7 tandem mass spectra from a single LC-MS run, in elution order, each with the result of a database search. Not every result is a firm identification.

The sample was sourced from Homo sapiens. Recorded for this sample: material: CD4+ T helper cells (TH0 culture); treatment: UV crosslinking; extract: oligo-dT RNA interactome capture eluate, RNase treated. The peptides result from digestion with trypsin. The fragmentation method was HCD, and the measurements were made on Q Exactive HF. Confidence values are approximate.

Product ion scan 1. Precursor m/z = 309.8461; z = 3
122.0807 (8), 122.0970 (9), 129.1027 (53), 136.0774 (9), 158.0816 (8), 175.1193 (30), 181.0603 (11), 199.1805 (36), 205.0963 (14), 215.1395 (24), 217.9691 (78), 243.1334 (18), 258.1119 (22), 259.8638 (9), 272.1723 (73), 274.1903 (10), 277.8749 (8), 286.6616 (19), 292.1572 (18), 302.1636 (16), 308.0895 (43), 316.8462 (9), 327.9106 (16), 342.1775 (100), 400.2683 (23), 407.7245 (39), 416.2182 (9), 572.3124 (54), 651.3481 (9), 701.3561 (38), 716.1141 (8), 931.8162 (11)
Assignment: LIED(cam)KPR - medium
Ions assigned: 342.1775 is y5-H2O^2+; 272.1723 is y2; 572.3124 is y4; 407.7245 is y6^2+; 701.3561 is y5; 199.1805 is a2; 175.1193 is y1; 215.1395 is internal-IE-CO; 400.2683 is y3; 286.6616 is y4^2+; 243.1334 is internal-IE

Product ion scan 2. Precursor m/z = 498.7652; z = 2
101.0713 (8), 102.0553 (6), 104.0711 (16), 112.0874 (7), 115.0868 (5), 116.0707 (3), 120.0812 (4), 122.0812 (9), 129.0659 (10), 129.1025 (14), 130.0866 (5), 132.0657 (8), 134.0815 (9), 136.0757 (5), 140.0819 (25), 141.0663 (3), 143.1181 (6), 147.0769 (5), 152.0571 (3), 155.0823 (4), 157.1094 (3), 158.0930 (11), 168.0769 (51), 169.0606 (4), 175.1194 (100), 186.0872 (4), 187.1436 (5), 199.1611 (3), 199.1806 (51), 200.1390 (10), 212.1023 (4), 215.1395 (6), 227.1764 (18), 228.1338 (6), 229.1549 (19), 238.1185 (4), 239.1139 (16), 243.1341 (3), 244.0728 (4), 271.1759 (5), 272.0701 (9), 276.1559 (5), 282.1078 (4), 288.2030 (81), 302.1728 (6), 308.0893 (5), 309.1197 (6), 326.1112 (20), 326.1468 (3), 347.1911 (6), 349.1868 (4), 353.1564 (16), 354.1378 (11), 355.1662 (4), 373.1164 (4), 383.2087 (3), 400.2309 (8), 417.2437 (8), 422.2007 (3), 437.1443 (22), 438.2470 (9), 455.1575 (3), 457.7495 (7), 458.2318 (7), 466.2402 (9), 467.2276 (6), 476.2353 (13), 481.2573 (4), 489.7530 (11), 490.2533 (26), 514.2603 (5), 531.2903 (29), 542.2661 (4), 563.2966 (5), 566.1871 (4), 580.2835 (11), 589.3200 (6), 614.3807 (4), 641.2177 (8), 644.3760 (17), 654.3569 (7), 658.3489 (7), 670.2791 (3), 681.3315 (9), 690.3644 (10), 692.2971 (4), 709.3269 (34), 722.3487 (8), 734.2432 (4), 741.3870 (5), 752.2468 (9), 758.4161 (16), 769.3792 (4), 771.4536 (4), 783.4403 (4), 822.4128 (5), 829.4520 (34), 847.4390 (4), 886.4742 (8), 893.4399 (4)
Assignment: no confident match

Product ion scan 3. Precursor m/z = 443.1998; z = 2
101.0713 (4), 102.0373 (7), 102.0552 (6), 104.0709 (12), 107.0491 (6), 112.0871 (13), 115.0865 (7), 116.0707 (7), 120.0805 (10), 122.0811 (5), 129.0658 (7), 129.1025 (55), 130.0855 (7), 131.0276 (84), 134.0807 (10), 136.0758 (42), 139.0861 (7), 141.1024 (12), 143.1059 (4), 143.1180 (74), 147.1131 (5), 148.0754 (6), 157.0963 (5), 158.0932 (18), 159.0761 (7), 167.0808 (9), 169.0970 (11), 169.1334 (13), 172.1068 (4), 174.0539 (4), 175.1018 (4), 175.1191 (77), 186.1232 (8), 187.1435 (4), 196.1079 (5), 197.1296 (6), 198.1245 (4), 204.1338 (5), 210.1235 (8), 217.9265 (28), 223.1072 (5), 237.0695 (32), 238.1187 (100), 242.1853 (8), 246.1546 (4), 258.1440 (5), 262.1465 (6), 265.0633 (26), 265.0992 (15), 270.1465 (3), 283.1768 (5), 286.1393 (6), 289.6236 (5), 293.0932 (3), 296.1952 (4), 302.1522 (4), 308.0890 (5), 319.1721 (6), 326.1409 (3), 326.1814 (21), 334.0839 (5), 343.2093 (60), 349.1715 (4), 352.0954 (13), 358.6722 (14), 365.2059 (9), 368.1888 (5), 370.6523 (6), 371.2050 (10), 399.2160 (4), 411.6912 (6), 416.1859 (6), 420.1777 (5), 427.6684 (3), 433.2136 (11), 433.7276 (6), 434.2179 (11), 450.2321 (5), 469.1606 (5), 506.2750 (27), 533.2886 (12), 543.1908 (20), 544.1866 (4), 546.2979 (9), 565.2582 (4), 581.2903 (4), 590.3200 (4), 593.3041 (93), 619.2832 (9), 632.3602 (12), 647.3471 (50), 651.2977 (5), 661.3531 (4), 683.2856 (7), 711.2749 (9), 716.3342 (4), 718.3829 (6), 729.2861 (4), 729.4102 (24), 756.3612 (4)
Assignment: not identified

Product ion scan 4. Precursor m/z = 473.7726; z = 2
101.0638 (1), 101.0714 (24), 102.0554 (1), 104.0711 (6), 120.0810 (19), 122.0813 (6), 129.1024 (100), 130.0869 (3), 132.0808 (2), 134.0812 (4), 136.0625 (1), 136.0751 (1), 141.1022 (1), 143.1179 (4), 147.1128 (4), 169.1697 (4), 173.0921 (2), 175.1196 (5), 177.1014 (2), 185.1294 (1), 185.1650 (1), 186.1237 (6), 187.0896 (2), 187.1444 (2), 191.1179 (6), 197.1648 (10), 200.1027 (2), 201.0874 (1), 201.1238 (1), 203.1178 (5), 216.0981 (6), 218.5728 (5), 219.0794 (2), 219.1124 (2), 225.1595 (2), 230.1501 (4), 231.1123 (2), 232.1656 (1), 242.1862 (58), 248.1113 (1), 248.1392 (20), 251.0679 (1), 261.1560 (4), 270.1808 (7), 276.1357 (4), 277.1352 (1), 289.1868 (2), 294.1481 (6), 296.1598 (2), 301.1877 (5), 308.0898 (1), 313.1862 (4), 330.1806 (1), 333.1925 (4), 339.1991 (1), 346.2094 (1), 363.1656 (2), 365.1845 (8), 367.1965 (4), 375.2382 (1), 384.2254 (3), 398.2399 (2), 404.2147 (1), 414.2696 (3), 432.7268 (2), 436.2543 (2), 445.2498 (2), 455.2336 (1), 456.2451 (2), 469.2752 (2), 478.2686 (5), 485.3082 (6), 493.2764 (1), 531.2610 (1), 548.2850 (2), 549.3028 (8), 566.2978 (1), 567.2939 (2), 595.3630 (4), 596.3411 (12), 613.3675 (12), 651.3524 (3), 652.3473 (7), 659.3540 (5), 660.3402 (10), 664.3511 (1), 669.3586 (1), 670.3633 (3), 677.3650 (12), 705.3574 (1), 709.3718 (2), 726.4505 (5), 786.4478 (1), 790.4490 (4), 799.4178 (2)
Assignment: (cam)-VIQALAM(ox)K - fairly high
Bond coverage: 7 of 7 | Source protein: Leucine-rich PPR motif-containing protein, mitochondrial (LRPPRC, P42704) | Organism: Homo sapiens
Ions assigned: 129.1024 is a1; 242.1862 is a2; 101.0714 is Q immonium; 677.3650 is y6; 613.3675 is y6-CH4SO; 660.3402 is y6-NH3; 549.3028 is y5; 365.1845 is y3; 270.1808 is b2; 294.1481 is y2; 485.3082 is y5-CH4SO; 726.4505 is y7-CH4SO; 478.2686 is y4; 301.1877 is y3-CH4SO; 313.1862 is internal-IQA; 147.1128 is y1; 230.1501 is y2-CH4SO; 790.4490 is y7; 276.1357 is y2-H2O; 414.2696 is y4-CH4SO; 130.0869 is y1-NH3; 384.2254 is internal-QALA; 398.2399 is b3; 219.0794 is internal-AM(ox); 200.1027 is internal-QA; 469.2752 is b4; 185.1294 is internal-AL

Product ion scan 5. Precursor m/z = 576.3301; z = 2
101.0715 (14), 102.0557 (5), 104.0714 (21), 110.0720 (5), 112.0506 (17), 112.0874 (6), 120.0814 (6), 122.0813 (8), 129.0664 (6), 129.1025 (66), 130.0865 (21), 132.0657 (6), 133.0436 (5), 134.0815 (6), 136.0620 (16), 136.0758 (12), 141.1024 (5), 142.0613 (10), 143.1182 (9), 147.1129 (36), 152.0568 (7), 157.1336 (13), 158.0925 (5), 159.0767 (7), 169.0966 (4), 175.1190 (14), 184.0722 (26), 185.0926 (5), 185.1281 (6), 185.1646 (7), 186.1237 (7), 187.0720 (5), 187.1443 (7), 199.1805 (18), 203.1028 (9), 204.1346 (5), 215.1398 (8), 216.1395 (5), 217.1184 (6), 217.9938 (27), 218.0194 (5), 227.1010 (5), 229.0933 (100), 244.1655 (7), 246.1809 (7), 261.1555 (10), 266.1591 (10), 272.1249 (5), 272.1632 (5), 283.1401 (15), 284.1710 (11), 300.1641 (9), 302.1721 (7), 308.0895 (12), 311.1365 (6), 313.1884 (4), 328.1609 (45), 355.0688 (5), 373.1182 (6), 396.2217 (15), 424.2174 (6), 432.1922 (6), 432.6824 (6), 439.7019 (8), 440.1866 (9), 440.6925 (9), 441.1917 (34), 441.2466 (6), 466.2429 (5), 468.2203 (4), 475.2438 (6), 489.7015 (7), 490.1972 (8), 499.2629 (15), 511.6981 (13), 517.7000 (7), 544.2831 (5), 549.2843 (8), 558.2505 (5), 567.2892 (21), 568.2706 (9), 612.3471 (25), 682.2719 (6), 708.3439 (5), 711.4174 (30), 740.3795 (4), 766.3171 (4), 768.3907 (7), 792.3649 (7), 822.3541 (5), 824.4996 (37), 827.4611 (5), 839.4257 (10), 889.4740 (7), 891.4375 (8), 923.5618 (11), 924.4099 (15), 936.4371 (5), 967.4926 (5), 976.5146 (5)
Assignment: (cam)-GNVLVLSQHK - medium
Ions assigned: 229.0933 is b2; 129.1025 is y1-H2O; 328.1609 is b3; 824.4996 is y7; 147.1129 is y1; 711.4174 is y6; 612.3471 is y5; 130.0865 is y1-NH3; 499.2629 is y4; 101.0715 is Q immonium; 923.5618 is y8; 284.1710 is y2; 266.1591 is y2-H2O; 300.1641 is a3; 424.2174 is b4-NH3; 441.2466 is b4; 311.1365 is b3-NH3; 466.2429 is internal-LSQH; 110.0720 is H immonium

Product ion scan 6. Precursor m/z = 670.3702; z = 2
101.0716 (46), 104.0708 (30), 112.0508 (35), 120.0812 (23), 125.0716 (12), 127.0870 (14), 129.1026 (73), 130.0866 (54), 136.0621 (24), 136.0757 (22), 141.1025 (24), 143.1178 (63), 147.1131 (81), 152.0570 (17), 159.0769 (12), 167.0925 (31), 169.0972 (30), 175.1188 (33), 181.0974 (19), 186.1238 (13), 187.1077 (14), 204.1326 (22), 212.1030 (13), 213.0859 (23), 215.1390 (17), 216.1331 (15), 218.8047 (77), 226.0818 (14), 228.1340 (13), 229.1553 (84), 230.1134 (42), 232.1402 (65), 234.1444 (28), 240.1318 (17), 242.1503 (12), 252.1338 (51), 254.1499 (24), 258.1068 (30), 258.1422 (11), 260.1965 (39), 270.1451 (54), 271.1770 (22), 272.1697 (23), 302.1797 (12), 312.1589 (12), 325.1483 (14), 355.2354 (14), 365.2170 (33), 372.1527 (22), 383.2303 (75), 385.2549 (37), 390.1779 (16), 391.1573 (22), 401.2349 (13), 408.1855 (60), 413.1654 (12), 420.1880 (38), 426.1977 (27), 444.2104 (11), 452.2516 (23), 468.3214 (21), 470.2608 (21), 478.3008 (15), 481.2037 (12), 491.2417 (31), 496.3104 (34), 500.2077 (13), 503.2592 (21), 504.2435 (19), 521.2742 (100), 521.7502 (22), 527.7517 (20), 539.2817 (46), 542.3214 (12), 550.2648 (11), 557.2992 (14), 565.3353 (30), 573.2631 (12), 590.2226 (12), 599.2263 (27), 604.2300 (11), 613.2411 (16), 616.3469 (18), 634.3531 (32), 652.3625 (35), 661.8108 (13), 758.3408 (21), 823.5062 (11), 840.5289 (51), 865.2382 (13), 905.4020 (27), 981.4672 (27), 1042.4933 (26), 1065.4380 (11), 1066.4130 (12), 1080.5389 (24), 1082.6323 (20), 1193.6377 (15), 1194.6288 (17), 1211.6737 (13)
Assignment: (cam)-AENQPIRDVLK - medium; else AE(cam)NQPIRDVLK - very low
Source protein: Leucine-rich PPR motif-containing protein, mitochondrial (LRPPRC, P42704) | Organism: Homo sapiens
Ions assigned (first sequence): 147.1131 is y1; 129.1026 is y1-H2O; 130.0866 is y1-NH3; 840.5289 is y7; 101.0716 is a1; 230.1134 is a2; 260.1965 is y2; 491.2417 is b8^2+; 258.1068 is b2; 981.4672 is b8; 1080.5389 is b9; 372.1527 is b3; 1082.6323 is y9; 1194.6288 is y10-NH3; 1193.6377 is b10; 1211.6737 is y10; 500.2077 is b4; 823.5062 is y7-NH3

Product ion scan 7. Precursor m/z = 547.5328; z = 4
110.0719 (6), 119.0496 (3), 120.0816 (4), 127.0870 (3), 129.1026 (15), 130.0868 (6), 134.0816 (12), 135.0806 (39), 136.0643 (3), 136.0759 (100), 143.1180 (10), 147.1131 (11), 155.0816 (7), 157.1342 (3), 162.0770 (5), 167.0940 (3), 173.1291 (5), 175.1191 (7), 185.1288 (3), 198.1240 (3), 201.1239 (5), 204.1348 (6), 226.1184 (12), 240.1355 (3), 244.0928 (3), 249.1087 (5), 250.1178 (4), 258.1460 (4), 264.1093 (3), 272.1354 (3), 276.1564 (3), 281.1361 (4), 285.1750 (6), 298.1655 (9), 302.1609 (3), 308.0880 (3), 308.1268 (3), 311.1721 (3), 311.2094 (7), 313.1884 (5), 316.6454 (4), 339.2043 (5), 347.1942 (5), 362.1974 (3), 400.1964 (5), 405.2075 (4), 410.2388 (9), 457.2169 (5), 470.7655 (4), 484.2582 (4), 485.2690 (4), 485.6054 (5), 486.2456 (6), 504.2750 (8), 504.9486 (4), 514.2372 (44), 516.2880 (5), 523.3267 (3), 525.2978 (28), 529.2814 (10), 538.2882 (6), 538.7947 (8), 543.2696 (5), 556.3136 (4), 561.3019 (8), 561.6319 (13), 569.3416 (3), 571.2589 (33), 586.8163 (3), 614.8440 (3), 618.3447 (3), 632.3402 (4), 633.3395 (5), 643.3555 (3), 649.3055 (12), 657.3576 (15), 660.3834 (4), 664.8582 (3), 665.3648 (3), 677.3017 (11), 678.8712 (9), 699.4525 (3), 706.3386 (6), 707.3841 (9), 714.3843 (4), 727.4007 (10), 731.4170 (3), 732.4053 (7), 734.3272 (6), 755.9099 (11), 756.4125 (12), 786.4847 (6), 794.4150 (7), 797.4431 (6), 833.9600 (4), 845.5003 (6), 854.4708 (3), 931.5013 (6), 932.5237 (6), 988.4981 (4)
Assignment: RDQNYPGAIAIH(cam)HPNVAEK - fairly high
Bond coverage: 15 of 18 | Source protein: Protease 1 (P15636) | Organism: Achromobacter lyticus
Ions assigned: 136.0759 is Y immonium; 514.2372 is b4; 657.3576 is y6; 129.1026 is y1-H2O; 226.1184 is internal-PGA; 756.4125 is y14^2+ isotope; 649.3055 is a5; 755.9099 is y14^2+; 147.1131 is y1; 677.3017 is b5; 707.3841 is y13^2+; 410.2388 is internal-PGAIA; 678.8712 is y12^2+; 504.2750 is y14^3+; 794.4150 is y7; 110.0719 is H immonium; 130.0868 is y1-NH3; 486.2456 is a4; 347.1942 is y3; 313.1884 is internal-GAIA; 543.2696 is b14^3+; 339.2043 is internal-PGAI; 400.1964 is b3; 249.1087 is b4-NH3^2+; 258.1460 is y2-H2O; 988.4981 is y8; 586.8163 is y10^2+; 523.3267 is internal-PGAIAI; 643.3555 is y11^2+; 272.1354 is b2; 311.1721 is internal-PNV; 276.1564 is y2